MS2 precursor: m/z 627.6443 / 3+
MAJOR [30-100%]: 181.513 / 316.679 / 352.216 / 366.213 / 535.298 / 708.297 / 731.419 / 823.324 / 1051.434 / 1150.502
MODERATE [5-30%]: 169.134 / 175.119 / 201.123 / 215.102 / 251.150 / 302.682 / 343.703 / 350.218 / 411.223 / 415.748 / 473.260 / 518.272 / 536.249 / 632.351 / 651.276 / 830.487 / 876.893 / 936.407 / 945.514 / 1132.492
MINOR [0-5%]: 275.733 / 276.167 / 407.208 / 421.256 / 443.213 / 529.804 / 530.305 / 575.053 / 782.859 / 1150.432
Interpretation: IHVANPVVDLDGDEMTR (very strong)
Matched intensity: 82%
Organism: Chlamydomonas reinhardtii
Neutral mass: 1879.911 Da
Residues whose order the peaks leave open: I1-H2
Fragment annotation:
175.12  y1
276.17  y2
407.21  y3
536.25  y4
651.28  y5
708.30  y6
823.32  y7
936.41  y8
1051.43  y9
1150.50  y10
251.15  b2
350.22  b3
421.26  b4
535.30  b5
632.35  b6
316.68  b6++
731.42  b7
366.21  b7++
830.49  b8
415.75  b8++
945.51  b9
473.26  b9++
529.80  b10++
1132.49  y10-H2O
518.27  b5-NH3
215.10  int(VD)
411.22  int(PVVD)
443.21  int(VDLD)
530.31  b10++ isotope

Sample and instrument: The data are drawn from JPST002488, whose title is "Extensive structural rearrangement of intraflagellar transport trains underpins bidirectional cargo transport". Biological source: Chlamydomonas reinhardtii. The study determines the structure of retrograde intraflagellar transport trains in Chlamydomonas cilia using cryo-electron tomography and in situ cross-linking mass spectrometry. Cilia from a temperature-sensitive dynein-2 mutant, shifted to the restrictive temperature to enrich retrograde trains, were cross-linked with DSSO during deciliation. Size-exclusion fractions of the digest were analysed by LC-MS in two independent preparations. Recorded for this sample: strain: CC-4422 (dhc1b-3, mt+); genotype: dhc1b-3 temperature-sensitive dynein-2 heavy chain mutant; material: cilia; treatment: 34 °C for 10 hours, in situ DSSO cross-linking; medium: Tris-acetate-phosphate (TAP); extract: DSSO cross-linked peptides, size exclusion chromatography fraction; fraction: SEC B12. The peptides come from proteins digested with trypsin. What were the spectra measured on? Orbitrap Eclipse.